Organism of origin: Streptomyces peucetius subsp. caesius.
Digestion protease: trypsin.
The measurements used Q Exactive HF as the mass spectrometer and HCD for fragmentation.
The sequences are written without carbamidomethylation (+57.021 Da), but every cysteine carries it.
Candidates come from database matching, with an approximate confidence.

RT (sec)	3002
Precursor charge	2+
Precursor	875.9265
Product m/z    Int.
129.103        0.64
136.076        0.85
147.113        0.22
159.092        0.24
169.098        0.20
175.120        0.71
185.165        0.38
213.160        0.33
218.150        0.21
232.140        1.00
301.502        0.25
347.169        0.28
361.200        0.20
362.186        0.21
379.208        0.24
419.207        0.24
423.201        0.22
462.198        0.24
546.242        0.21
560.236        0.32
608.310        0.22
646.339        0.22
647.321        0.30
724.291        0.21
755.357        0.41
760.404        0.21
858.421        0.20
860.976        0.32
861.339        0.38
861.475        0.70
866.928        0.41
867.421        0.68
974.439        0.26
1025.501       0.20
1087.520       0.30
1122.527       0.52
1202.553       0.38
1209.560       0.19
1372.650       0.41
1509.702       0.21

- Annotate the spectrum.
  175.120 y1 +R, 232.140 y2 +G, 347.169 y3 +D, 462.198 y4 +D, 724.291 y6 +FD, 861.339 y7 +H, 974.439 y8 +L, 1087.520 y9 +L, 1202.553 y10 +D, 1372.650 y12 +GI, 1509.702 y13 +H, 755.357 y13²⁺, 379.208 b3 +QIH, 361.200 b3-H2O, 362.186 b3-NH3, 419.207 b4-NH3, 646.339 b6-H2O, 647.321 b6-NH3, 760.404 b7-NH3, 866.928 prec-H2O²⁺, 867.421 prec-NH3²⁺, 423.201 internal HGID

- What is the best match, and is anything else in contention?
  QIHGIDLLHFDDDGR
Confidence in the match: fairly confident, 90%